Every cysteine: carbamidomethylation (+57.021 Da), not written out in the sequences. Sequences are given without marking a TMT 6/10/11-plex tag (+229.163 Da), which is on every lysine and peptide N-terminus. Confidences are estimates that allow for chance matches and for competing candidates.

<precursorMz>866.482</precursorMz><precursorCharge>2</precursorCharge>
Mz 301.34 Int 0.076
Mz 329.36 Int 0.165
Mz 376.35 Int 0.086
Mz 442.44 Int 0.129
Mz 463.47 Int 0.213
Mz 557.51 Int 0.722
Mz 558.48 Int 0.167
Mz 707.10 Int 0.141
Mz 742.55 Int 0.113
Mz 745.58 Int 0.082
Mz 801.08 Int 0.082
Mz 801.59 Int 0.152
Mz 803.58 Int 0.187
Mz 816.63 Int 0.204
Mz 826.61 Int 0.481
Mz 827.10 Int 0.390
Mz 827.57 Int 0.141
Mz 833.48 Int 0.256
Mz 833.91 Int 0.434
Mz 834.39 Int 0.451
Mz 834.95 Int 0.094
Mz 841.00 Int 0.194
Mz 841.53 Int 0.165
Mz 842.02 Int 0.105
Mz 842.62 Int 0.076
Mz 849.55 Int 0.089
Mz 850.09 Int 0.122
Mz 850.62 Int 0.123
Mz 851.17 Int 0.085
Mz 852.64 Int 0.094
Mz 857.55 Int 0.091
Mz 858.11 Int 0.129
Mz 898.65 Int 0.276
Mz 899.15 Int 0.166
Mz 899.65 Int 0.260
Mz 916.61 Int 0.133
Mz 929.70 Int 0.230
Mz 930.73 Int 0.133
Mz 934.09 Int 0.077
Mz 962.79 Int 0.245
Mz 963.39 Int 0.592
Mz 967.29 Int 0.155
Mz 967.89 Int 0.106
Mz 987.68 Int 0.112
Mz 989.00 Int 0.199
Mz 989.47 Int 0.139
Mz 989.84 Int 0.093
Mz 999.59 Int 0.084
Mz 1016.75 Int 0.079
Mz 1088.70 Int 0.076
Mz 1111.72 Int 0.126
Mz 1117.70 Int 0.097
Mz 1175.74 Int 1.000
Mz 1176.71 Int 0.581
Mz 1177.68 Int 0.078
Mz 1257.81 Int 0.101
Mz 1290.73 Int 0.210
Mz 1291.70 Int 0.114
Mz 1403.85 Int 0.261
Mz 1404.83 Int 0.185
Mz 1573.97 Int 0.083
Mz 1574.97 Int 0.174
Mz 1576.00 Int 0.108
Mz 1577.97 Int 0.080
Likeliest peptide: VLN[+0.9840]STAISLQWNR
Confidence: firm
Lower-ranked matches: none
Modifications: deamidation on N3; Calculated monoisotopic mass: 1730.9518 Da; Explained intensity: 45%; Backbone bonds with an ion: 9 of 12; Order not shown by the fragments: L9-Q10, W11-R13
Peak identities: y10+ (1175.74) | b3+ (557.51) | y10+ iso1 (1176.71) | y7-H2O+ (898.65) | y12+ (1403.85) | b7+ (929.70) | y11+ (1290.73) | b6+ (816.63) | y6+ (803.58) | y12+ iso1 (1404.83) | b3+ iso1 (558.48) | b1+ (329.36) | b7+ iso1 (930.73) | y7+ (916.61) | b2+ (442.44) | b9-H2O+ (1111.72) | y11+ iso1 (1291.70) | y8+ (987.68) | b10+ (1257.81) | precursor-H2O++ (857.55) | b8-NH3+ (999.59) | b5+ (745.58) | b8+ (1016.75) | y9+ (1088.70) | a1+ (301.34)

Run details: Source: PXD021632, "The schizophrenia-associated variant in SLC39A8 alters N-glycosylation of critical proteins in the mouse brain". The analysed material came from Mus musculus. Conditions of this sample: material: cerebral cortex; time: adult; extract: N-glycopeptides (HILIC and multi-lectin enrichment, PNGase F deglycosylated); fraction: 13. Enzymatic digestion was performed using trypsin. The mass spectrometer used was Orbitrap Fusion Lumos, with CID as the fragmentation method. MS2 resolution: low (0.5 m/z tolerance).